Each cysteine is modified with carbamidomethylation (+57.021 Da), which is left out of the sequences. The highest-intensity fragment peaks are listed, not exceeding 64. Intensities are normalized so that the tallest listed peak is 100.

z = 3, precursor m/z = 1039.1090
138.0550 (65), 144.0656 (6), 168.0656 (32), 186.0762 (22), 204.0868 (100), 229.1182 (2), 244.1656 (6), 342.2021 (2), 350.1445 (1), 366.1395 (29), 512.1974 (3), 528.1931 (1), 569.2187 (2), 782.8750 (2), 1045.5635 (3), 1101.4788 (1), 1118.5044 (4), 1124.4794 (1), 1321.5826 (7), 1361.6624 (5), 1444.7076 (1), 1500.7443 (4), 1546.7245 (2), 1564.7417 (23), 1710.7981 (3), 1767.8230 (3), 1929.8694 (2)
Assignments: 244.1656 -> y2, 229.1182 -> b2, 342.2021 -> b3, 1118.5044 -> b10, 1101.4788 -> b10-NH3, 138.0550 -> ox HexNAc fragment, 144.0656 -> ox HexNAc fragment, 168.0656 -> ox HexNAc-2H2O, 186.0762 -> ox HexNAc-H2O, 204.0868 -> ox HexNAc, 366.1395 -> ox HexHexNAc, 512.1974 -> ox HexHexNAcFuc, 528.1931 -> ox Hex2HexNAc, 782.8750 -> Y1++, 1361.6624 -> Y0, 1564.7417 -> Y1, 1710.7981 -> Y1+Fuc, 1767.8230 -> Y2, 1929.8694 -> Y3
Top candidate: VELVAM(ox)NETDPK carrying about 1753 Da of N-glycan of unsettled composition, taking the precursor as the M+1 isotope peak (0.90)
Measured neutral mass: 3114.305 Da

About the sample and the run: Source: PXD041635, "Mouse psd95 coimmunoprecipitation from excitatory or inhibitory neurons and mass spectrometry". The sample derives from Mus musculus. Recorded for this sample: genotype: PSD95-GFP knock-in, Cre in CaMKII excitatory neurons; neuron type: excitatory; extract: GFP nanobody pull-down of PSD95 complexes. The protease here was trypsin. Which instrument and fragmentation? LTQ and HCD.